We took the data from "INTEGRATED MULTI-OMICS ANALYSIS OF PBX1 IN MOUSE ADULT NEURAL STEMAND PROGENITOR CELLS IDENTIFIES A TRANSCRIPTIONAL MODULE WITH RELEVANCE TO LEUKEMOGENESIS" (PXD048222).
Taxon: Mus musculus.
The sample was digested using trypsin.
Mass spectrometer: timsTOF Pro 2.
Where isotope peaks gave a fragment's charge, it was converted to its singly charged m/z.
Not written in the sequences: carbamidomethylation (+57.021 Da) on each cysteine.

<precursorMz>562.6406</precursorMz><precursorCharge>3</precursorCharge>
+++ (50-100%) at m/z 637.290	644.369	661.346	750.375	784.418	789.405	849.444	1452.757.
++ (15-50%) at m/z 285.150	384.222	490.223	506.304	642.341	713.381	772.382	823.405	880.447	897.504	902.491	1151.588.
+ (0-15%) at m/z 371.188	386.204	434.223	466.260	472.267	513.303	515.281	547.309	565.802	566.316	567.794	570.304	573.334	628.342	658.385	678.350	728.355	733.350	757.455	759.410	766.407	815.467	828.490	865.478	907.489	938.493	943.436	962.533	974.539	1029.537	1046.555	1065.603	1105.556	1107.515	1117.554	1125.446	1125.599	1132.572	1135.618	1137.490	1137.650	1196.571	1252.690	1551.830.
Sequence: KAEALEAAIQNLSEAK, probability 99%
Chemical formula: C72H124N20O26 | Theoretical neutral mass: 1684.8996 Da | Precursor error: +0.2 ppm | Share of listed intensity explained: 35% | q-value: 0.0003 | Protein match: Anaphase-promoting complex subunit 5 (Anapc5, Q8BTZ4) | Location: 668-683 | Protein's organism: Mus musculus | Order taken from the database: K1-L5, S13-K16
Peak identities: {"384.222": "internal AAIQ", "386.204": "y7-18^2+", "434.223": "y4", "513.303": "b5", "547.309": "y5", "570.304": "b11^2+", "642.341": "b6", "661.346": "y6", "713.381": "b7", "766.407": "b8-18", "772.382": "y7-17", "784.418": "b8", "789.405": "y7", "897.504": "b9", "902.491": "y8", "1252.690": "b12"}